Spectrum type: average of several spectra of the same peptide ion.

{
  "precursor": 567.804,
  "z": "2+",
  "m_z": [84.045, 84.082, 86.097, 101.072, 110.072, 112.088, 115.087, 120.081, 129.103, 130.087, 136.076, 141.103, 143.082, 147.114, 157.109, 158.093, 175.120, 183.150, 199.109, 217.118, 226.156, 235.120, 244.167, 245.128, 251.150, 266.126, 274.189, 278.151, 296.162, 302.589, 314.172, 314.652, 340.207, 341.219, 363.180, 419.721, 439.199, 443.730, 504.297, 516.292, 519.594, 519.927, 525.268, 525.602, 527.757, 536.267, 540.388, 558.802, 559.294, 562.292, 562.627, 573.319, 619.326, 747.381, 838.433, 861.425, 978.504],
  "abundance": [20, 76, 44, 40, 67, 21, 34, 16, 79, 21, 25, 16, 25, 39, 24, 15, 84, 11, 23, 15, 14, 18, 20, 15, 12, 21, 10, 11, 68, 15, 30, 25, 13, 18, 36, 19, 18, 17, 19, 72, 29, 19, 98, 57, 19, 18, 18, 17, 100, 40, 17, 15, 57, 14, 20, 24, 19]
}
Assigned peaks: 175.120 y1 +R, 274.189 y2 +V, 516.292 y5 +GAN, 978.504 y9, 504.297 b4, 619.326 b5 +D, 747.381 b7 +GA, 861.425 b8 +N, 157.109 y1-H2O, 158.093 y1-NH3, 558.802 prec-H2O++, 559.294 prec-NH3++, 112.088 imm(R-NH3), 120.081 imm(F)
Ranking:
#1 RFVTDGANVR - 99%
Modifications: none
Molecular formula: C48H79N17O15
Theoretical neutral mass: 1133.5942 Da
Intensity explained: 28%
Protein: Cyclic-di-GMP-binding biofilm dispersal mediator protein (bdcA, P39333)
Order taken from the database: F2-T4, G6-A7

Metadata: The sample is from Escherichia coli. The method of fragmentation was HCD.